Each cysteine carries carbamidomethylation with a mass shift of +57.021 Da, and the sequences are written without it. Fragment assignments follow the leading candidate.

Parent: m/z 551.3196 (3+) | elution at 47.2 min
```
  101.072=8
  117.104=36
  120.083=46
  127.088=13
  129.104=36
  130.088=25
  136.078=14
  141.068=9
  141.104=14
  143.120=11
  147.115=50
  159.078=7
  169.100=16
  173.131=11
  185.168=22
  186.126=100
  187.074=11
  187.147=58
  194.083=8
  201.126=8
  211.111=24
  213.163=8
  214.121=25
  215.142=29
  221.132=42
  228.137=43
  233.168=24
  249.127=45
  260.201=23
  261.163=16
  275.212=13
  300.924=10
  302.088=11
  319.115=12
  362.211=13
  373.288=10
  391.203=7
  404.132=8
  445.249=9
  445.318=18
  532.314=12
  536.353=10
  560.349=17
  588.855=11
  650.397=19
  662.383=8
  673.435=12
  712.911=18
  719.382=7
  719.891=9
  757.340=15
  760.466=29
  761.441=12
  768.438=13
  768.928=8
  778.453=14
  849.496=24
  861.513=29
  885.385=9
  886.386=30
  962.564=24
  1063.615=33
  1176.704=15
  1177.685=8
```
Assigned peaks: 147.115 = y1, 275.212 = y2, 445.318 = y4, 560.349 = y5, 673.435 = y6, 760.466 = y7, 861.513 = y8, 962.564 = y9, 1063.615 = y10, 532.314 = y10(2+), 1176.704 = y11, 588.855 = y11(2+), 662.383 = y12(2+), 712.911 = y13(2+), 228.137 = b2, 129.104 = y1-H2O, 130.088 = y1-NH3, 768.438 = y14-NH3(2+), 211.111 = b2-NH3, 362.211 = internal TFL, 101.072 = imm(Q), 120.083 = imm(F)
Sequence: VQTFLTTTSLDGIKK, firm, 99%
PTMs: none
Elemental formula: C74H126N18O24
Theoretical neutral mass: 1650.9192 Da
Precursor mass error: +10.7 ppm
Share of listed intensity explained: 39%
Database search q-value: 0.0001
Neutral mass: 1650.937 Da

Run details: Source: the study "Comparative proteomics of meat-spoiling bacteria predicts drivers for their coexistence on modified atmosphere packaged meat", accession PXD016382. Recorded for this sample: material: bacterial cells; medium: meat simulation medium; time: exponential growth phase. Cleaved with trypsin. For these measurements the instrument was Q Exactive HF-X and fragmentation was done by HCD.